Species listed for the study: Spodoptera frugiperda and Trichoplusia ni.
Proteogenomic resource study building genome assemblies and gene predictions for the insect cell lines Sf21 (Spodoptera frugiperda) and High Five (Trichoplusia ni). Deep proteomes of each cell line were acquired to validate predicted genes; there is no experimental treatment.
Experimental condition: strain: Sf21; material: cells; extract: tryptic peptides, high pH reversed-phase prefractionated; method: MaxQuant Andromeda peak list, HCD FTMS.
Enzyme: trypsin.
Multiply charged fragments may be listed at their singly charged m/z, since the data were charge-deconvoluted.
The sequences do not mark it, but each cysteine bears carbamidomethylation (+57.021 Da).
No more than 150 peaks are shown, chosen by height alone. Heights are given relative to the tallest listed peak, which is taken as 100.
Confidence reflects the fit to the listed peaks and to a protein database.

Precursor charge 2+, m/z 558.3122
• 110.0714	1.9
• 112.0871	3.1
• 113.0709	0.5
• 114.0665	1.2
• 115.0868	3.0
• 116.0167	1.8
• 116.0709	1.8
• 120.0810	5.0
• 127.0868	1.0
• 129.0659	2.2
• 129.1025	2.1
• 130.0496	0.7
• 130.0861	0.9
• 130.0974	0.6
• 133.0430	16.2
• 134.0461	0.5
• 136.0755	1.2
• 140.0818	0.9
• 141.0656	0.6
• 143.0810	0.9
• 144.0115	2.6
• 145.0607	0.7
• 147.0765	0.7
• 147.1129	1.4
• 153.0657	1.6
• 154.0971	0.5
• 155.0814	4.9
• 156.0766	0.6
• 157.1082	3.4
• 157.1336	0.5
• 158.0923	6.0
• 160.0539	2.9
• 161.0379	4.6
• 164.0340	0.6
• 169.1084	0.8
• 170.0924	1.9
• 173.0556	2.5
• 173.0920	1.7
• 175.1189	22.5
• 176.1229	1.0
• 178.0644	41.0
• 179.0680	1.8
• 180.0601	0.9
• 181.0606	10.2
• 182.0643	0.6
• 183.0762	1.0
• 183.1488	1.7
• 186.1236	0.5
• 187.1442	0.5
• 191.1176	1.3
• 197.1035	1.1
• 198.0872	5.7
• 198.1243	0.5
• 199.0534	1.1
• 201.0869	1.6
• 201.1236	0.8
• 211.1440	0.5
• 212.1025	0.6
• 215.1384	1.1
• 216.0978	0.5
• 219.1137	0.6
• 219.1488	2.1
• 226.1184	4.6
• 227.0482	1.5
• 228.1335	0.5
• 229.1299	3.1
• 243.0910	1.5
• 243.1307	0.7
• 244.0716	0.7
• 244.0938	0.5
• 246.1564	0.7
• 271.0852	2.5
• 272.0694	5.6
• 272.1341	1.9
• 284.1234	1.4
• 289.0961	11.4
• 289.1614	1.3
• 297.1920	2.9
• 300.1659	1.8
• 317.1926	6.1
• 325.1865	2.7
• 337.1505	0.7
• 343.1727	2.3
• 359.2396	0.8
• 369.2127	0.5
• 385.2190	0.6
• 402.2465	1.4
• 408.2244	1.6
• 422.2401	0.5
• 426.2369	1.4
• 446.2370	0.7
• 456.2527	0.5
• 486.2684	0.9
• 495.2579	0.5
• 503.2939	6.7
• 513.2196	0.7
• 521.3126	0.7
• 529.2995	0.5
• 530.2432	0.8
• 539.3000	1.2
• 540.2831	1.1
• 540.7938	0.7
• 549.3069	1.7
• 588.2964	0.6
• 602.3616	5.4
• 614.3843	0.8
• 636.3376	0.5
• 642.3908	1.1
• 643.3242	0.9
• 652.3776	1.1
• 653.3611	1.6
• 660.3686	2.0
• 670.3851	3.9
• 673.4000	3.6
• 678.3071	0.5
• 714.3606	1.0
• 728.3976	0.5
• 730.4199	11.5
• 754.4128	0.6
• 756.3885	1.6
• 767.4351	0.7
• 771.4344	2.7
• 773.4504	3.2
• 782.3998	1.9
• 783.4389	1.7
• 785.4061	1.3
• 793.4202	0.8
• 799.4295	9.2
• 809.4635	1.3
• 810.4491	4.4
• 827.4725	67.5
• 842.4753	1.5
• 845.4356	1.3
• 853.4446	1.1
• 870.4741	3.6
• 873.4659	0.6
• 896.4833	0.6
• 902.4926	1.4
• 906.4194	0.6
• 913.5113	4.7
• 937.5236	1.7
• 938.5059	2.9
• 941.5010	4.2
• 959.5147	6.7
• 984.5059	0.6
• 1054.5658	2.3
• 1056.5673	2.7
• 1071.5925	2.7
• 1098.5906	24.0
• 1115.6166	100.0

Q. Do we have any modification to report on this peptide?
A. The answer is no.

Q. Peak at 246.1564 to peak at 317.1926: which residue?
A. Observed difference: 71.0362. Matching residue: alanine (A). Residue mass: 71.0371.

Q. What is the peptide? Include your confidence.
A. RGELTLEAAR [0.99]

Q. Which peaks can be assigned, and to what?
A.
- p, 1115.6166
- y1, 175.1189
- b7, 799.4295
- y9, 959.5147
- y3, 317.1926
- y1-NH3, 158.0923
- a9, 913.5113
- b9, 941.5010
- b6, 670.3851
- b8, 870.4741
- y1-H2O, 157.1082
- y7, 773.4504
- imm. R-NH3, 112.0871
- y2-NH3, 229.1299
- a7, 771.4344
- b3, 343.1727
- y6, 660.3686
- b7-NH3, 782.3998
- y3-NH3, 300.1659
- p-H2O++, 549.3069
- b6-NH3, 653.3611
- a8, 842.4753
- y8, 902.4926
- b6-H2O, 652.3776
- a6, 642.3908
- b2-NH3, 197.1035
- b8-NH3, 853.4446
- y1 13C, 176.1229
- y4, 446.2370
- y2, 246.1564
- b4, 456.2527

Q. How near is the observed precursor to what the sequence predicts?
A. Computed m/z 558.3120, giving +0.3 ppm error.

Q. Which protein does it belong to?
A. Serine/threonine-protein phosphatase 2A 55 kDa regulatory subunit B (LOC118270223, A0A9R0DVN8, Spodoptera frugiperda), residues 427 to 436; the same sequence is also encoded elsewhere (other genes: 2).

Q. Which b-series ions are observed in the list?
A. b3, b4, b6, b7, b8 and b9.

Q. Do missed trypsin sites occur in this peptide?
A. 1 left uncut: after R1.